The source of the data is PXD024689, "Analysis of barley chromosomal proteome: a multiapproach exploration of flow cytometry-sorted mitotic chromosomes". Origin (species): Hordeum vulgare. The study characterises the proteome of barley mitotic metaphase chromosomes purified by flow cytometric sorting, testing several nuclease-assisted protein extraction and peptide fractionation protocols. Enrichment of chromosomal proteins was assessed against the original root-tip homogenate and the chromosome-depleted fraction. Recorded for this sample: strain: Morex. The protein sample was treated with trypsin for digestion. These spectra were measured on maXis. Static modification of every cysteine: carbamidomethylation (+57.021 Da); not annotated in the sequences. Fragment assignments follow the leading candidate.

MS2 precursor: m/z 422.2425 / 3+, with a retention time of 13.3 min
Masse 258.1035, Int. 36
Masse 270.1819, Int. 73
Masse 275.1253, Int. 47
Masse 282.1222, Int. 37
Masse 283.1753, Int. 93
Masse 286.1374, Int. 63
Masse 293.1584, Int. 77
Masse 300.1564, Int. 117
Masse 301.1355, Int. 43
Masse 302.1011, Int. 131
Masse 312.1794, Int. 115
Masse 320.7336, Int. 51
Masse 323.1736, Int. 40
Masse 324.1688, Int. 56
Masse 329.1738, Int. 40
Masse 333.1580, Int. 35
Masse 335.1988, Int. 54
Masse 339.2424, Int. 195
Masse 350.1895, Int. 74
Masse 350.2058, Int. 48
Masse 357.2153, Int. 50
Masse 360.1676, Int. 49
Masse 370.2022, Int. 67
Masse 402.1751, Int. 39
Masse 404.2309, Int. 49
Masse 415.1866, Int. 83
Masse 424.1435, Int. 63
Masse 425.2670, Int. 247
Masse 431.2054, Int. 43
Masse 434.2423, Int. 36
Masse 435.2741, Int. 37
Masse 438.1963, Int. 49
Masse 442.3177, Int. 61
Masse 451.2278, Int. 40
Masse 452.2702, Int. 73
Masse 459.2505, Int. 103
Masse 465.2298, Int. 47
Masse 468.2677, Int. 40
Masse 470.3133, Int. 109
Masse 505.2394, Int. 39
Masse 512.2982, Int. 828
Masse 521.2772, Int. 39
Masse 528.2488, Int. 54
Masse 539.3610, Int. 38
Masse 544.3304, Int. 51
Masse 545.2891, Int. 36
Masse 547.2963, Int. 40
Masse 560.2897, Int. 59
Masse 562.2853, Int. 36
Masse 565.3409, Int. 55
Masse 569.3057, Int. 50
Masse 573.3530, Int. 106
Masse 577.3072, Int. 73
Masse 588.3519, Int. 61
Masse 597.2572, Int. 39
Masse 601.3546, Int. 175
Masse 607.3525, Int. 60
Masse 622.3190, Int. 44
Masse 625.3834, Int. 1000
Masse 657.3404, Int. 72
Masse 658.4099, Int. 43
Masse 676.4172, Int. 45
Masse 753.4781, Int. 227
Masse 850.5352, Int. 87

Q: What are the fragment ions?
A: y2 at 312.1794; y3 at 425.2670; y4 at 512.2982; y5 at 625.3834; y6 at 753.4781; y7 at 850.5352; b3 at 300.1564; b4 at 415.1866; b6-H2O at 622.3190; b9-H2O++ at 468.2677; int. ADD at 302.1011; int. PKL at 339.2424; int. PKLSL at 539.3610; int. PKLSLH at 676.4172

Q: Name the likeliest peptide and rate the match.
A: LADDPKLSLHR, 0.99